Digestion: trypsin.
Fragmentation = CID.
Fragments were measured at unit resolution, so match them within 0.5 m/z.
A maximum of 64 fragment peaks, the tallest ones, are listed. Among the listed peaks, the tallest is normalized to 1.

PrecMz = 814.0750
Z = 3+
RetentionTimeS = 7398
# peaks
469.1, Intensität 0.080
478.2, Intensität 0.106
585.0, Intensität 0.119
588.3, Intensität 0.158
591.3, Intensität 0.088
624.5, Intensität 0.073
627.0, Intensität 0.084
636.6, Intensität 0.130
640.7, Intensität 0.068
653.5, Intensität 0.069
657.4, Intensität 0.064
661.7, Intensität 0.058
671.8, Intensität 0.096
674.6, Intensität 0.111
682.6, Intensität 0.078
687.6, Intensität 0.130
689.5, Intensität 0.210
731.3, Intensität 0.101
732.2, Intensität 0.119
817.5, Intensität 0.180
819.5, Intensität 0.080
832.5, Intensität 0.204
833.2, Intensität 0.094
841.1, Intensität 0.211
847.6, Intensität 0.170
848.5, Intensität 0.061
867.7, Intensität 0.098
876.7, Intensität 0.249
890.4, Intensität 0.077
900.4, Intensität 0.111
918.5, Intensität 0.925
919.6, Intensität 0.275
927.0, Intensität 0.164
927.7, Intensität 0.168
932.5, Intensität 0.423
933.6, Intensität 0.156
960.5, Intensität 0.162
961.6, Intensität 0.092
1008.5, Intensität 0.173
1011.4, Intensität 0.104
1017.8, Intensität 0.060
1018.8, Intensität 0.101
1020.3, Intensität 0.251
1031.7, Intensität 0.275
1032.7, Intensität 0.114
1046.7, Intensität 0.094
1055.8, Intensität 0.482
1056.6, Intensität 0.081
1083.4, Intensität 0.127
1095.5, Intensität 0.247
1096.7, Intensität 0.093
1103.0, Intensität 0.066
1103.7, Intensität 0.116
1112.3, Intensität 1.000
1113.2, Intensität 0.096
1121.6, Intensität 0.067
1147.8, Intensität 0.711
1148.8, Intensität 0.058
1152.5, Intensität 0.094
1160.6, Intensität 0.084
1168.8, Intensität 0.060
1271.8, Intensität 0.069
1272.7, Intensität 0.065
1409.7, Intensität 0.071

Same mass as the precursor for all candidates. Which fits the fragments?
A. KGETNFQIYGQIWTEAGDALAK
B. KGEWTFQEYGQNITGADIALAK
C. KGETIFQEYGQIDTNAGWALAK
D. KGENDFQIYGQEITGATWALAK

Option D.

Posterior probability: 99%
Assigned peaks: 1112.3 -> b20++, 918.5 -> y9, 1147.8 -> b21++, 1055.8 -> b19++, 932.5 -> b8, 1031.7 -> y10, 919.6 -> y9 isotope, 1020.3 -> b18++, 876.7 -> b16++, 1095.5 -> b9, 841.1 -> b15++, 689.5 -> y6, 817.5 -> y8, 927.0 -> b17++, 588.3 -> y5, 933.6 -> b8 isotope, 1032.7 -> y10 isotope, 1046.7 -> b19-H2O++, 1152.5 -> b10, 1096.7 -> b9 isotope, 1160.6 -> y11, 819.5 -> b7, 1409.7 -> b12, 1271.8 -> y12-NH3, 1103.0 -> b20-H2O++, 1272.7 -> y12-NH3 isotope